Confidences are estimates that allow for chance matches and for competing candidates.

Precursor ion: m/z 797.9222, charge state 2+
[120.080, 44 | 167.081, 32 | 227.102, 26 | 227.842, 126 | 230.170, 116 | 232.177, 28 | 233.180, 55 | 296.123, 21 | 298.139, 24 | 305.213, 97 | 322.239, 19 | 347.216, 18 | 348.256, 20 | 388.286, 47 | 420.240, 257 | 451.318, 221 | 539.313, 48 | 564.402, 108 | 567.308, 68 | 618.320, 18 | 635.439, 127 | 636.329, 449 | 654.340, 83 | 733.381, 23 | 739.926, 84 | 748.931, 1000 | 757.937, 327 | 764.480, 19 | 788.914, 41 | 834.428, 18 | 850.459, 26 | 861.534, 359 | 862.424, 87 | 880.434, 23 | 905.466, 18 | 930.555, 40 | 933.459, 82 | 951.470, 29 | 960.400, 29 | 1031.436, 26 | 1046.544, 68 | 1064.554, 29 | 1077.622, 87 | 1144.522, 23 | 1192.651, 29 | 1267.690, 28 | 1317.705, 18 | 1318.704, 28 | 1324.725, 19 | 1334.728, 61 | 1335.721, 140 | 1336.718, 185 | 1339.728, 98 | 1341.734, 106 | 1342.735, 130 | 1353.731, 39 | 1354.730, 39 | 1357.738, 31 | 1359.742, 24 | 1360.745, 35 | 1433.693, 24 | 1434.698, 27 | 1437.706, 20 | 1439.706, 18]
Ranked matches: {"[TMTpro]-DFS[Phospho]PEALK[TMTpro]": "99%"}
Precursor error: -0.1 ppm
Bond coverage: 7 of 7
Taxon: Homo sapiens
Neutral mass: 1593.830 Da
Ion assignments: F immonium at 120.080; PE internal at 227.102; PEA internal at 298.139; cleaved tag at 305.213; b1 at 420.240; y1 at 451.318; a2 at 539.313; y2 at 564.402; b2 at 567.308; y3 at 635.439; b3-H3PO4 at 636.329; b4-H3PO4 at 733.381; parent-H3PO4++ at 748.931; y4 at 764.480; parent-H2O++ at 788.914; y5 at 861.534; b5-H3PO4 at 862.424; y6-H3PO4 at 930.555; b6-H3PO4 at 933.459; b5 at 960.400; b6 at 1031.436; b7-H3PO4 at 1046.544; y7-H3PO4 at 1077.622; b7 at 1144.522

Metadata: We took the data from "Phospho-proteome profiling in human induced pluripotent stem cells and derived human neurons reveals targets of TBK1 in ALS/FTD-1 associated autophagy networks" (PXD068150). Sampled organism(s): Homo sapiens. Experimental condition: method: TMTpro 18-plex, Orbitrap HCD MS2. The enzyme used for digestion was trypsin. Method used for fragmentation: HCD.